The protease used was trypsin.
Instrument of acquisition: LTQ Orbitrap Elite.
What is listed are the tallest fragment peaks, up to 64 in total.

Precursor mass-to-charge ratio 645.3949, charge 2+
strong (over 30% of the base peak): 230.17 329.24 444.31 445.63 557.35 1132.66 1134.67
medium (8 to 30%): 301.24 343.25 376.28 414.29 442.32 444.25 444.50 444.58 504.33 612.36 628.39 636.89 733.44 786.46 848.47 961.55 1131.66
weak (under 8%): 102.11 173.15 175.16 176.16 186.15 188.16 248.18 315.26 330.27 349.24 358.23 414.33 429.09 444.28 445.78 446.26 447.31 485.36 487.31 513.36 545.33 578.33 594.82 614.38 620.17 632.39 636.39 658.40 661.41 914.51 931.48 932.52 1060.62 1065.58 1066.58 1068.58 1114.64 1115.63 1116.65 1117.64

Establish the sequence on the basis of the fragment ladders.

The neutral mass calculated from the precursor m/z 645.3949 and charge 2+ is 1288.775 Da.

y ions in order from the C-terminus, measured from water plus a proton (19.018):
y1 376.28: +357.26 = K(+229.16)
y2 504.33: +128.05 = Q
y3 632.39: +128.06 = Q
y4 733.44: +101.05 = T
y5 848.47: +115.03 = D
y6 961.55: +113.08 = L/I
Delta mass, final y ion to intact peptide (MH+): 328.23 = V with the terminal +229.16

Reading from the N-terminal end, the b series starts at a proton (1.007):
b1 329.24: +328.23 = V with the terminal +229.16
b2 442.32: +113.08 = L/I
b3 557.35: +115.03 = D
b4 658.40: +101.05 = T
b5 786.46: +128.06 = Q
b6 914.51: +128.05 = Q
Remaining mass between the last b ion and MH+ - H2O: 357.26 = K(+229.16)

(tmt)-VIDTQQK(tmt), calculated mass 1288.776 Da, is the peptide that was matched. The masses do not tell L from I, so that choice is not read from the ladders.

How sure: 99%
Marked peaks:
230.17 whole tag
301.24 a1
329.24 b1
376.28 y1
414.33 a2
442.32 b2
487.31 y2-NH3
504.33 y2
557.35 b3
632.39 y3
636.39 prec-H2O++
636.89 prec-NH3++
658.40 b4
733.44 y4
786.46 b5
848.47 y5
914.51 b6
961.55 y6